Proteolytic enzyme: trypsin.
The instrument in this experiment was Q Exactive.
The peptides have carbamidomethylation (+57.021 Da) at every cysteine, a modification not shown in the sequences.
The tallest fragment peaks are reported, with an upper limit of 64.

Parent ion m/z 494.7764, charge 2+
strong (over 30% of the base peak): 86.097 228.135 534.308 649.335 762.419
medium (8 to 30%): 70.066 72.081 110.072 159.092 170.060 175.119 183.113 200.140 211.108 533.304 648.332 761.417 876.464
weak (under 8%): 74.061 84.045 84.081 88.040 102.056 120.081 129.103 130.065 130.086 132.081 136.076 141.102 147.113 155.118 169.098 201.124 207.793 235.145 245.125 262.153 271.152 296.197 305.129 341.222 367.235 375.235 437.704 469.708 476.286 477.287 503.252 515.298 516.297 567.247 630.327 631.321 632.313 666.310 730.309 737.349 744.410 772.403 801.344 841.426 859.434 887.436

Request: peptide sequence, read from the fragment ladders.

Converting the precursor at m/z 494.7764 (2+) to neutral mass gives 987.538 Da.

Take water plus a proton (19.018) as the start and read the y series from the C-terminus:
y1 175.119: +156.101 = R
y2 262.153: +87.034 = S
y3 375.235: +113.082 = L/I
y4 476.286: +101.051 = T
y5 533.304: +57.018 = G
y6 648.332: +115.028 = D
y7 761.417: +113.085 = L/I
Delta mass, final y ion to intact peptide (MH+): 227.13 = possibly A + R, or L/I + N, or Q + V

b ions, from the N-terminus, starting at a proton (1.007):
b2 228.135: +227.128 = possibly A + R, or L/I + N, or Q + V
b3 341.222: +113.087 = L/I

These singly charged ions give only part of the sequence: <gap 227.128>LDGTLSR. L stands for leucine or isoleucine, which have the same mass.

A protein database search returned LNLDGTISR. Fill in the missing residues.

- LN: calculated 227.127, observed 227.128
The peptide's calculated mass is 987.535 Da.

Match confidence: high
Marked peaks:
immonium T: 74.06
immonium L/I: 86.10
immonium D: 88.04
y1: 175.12
int. IS-H2O: 183.11
a2: 200.14
int. IS: 201.12
b2-NH3: 211.11
b2: 228.14
y2-NH3: 245.13
y2: 262.15
b3: 341.22
y3: 375.24
y4: 476.29
y5-H2O: 515.30
y5: 533.30
y6-H2O: 630.33
y6: 648.33
y7: 761.42